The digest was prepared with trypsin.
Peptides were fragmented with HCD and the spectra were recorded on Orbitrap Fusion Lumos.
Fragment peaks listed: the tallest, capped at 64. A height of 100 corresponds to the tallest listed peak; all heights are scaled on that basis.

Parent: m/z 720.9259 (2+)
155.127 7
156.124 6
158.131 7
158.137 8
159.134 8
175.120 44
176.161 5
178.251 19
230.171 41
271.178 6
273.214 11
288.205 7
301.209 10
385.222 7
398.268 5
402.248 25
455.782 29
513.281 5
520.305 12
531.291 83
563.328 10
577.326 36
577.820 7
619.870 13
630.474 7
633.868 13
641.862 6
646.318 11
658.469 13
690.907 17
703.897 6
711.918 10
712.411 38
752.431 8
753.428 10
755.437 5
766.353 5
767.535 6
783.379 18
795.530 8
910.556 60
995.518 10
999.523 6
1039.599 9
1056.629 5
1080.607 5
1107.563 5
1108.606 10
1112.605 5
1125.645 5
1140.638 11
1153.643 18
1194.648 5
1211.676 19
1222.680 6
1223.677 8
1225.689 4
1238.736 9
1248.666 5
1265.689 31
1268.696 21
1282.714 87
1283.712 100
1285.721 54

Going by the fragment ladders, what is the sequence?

Since the precursor at m/z 720.9259 has charge 2+, its neutral mass is 1439.837 Da.

Series: y; read from: C-terminus; start: water plus a proton (19.018):
y1 175.120: +156.102 = R
y2 288.205: +113.085 = L/I
y3 402.248: +114.043 = N
y4 531.291: +129.043 = E
y5 646.318: +115.027 = D
y6 783.379: +137.061 = H
y7 1140.638: +357.259 = K(+229.16)
Delta (MH+ - last y): 300.21 = A with the terminal +229.16

In the b series, reading runs from the N-terminus and begins at a proton (1.007):
b1 301.209: +300.202 = A with the terminal +229.16
b2 658.469: +357.260 = K(+229.16)
b3 795.530: +137.061 = H
b4 910.556: +115.026 = D
b5 1039.599: +129.043 = E
b6 1153.643: +114.044 = N
Spacing between the final b ion and MH+ minus water: 269.19 = a gap that fits L/I + R (order open)

With a calculated mass of 1439.825 Da, (+229.16)-AK(+229.16)HDENIR is the matched peptide. The mass differences alone cannot distinguish L from I.

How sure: high
Fragment annotation: y1 = 175.120, whole tag = 230.171, y2-NH3 = 271.178, a1 = 273.214, y2 = 288.205, b1 = 301.209, y3-NH3 = 385.222, y3 = 402.248, b4 2+ = 455.782, y4-H2O = 513.281, b5 2+ = 520.305, y4 = 531.291, b6 2+ = 577.326, a2 = 630.474, b7 2+ = 633.868, y5 = 646.318, b2 = 658.469, precursor-H2O 2+ = 711.918, precursor-NH3 2+ = 712.411, y6-NH3 = 766.353, a3 = 767.535, y6 = 783.379, b3 = 795.530, b4 = 910.556, b5 = 1039.599, a6 = 1125.645, y7 = 1140.638, b6 = 1153.643